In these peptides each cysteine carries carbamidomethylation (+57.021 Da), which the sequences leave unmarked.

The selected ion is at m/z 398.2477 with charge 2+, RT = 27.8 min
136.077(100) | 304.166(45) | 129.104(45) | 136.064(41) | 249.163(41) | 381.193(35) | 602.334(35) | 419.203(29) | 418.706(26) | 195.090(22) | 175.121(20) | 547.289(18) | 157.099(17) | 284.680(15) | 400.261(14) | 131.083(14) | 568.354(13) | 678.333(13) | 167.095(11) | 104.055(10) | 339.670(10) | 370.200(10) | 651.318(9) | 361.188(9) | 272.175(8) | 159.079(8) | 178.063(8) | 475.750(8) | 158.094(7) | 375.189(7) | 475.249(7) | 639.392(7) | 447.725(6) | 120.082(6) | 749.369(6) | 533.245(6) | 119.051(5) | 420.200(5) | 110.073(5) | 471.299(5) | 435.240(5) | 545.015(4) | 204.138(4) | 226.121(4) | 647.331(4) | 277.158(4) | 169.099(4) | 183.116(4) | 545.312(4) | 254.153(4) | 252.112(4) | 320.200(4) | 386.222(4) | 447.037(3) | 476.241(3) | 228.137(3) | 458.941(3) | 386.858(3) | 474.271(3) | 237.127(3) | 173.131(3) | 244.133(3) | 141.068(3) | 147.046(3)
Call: GVAPAPVGK - high
Calculated monoisotopic mass: 794.4650 Da
Precursor mass error: +19.8 ppm
Share of listed intensity explained: 16%
Bonds covered: 5 of 8
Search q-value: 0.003
Source protein: Pitrilysin family protein (RAK27_06500, A0AAW9K7N5)
Protein's organism: Carnobacterium maltaromaticum
Neutral mass: 794.481 Da
Residues the ladder does not order: G1-V2, P6-V7, G8-K9
Fragment assignments: a2 (129.104), b2 (157.099), y6^2 (284.680), y4 (400.261), y6 (568.354), y7 (639.392), y5 (471.299), y2 (204.138), y7^2 (320.200), b3 (228.137)

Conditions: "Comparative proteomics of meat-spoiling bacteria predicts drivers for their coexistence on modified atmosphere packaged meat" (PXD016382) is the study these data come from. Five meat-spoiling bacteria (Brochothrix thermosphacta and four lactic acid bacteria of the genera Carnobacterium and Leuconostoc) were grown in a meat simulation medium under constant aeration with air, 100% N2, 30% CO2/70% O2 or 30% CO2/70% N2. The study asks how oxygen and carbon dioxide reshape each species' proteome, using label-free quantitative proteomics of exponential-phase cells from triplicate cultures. Protease used: trypsin. The instrument was Q Exactive HF-X, and the fragmentation method was HCD.